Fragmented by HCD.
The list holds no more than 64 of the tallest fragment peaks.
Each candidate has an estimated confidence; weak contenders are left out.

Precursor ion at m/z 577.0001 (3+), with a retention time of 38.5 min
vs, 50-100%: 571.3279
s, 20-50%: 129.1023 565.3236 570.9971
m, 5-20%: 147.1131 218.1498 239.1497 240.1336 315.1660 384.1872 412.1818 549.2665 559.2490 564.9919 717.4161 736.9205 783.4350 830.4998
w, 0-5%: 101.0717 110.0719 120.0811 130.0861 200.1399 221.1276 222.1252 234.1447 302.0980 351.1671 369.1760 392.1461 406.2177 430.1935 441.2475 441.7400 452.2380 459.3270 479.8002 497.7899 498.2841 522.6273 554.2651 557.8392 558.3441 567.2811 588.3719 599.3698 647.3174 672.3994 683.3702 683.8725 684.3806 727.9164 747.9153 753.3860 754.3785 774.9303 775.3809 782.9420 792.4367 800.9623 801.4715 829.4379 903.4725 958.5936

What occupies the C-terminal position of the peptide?
K, that is, lysine.

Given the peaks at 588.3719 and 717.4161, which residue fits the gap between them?
A residue mass of 129.0426, that of glutamate (E), matches the observed gap of 129.0442.

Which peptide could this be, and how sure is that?
#1 QKEEQKKLEELKAK, 0.99

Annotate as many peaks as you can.
- 571.3279: parent-17^3
- 570.9971: parent-18^3
- 129.1023: y1-18
- 736.9205: y12^2
- 830.4998: y7
- 147.1131: y1
- 717.4161: y6
- 240.1336: b2-17
- 218.1498: y2
- 239.1497: b2-18
- 783.4350: b13-17^2
- 441.2475: b7-18^2
- 747.9153: b12-17^2
- 727.9164: y12-18^2
- 588.3719: y5
- 441.7400: b7-17^2
- 130.0861: y1-17
- 684.3806: b11-18^2 2nd isotope
- 498.2841: b8-17^2
- 782.9420: b13-18^2
- 958.5936: y8
- 754.3785: b6-17
- 672.3994: y11^2
- 683.8725: b11-18^2 isotope
- 753.3860: b6-18
- 479.8002: y8^2
- 120.0811: b2-18^2
- 800.9623: y13^2
- 369.1760: b3-17
- 459.3270: y4
- 683.3702: b11-18^2
- 497.7899: b8-18^2
- 101.0717: a1
- 200.1399: y2-18
- 599.3698: y10-17^2

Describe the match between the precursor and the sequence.
theoretical_mz=577.0000; error=+0.2 ppm.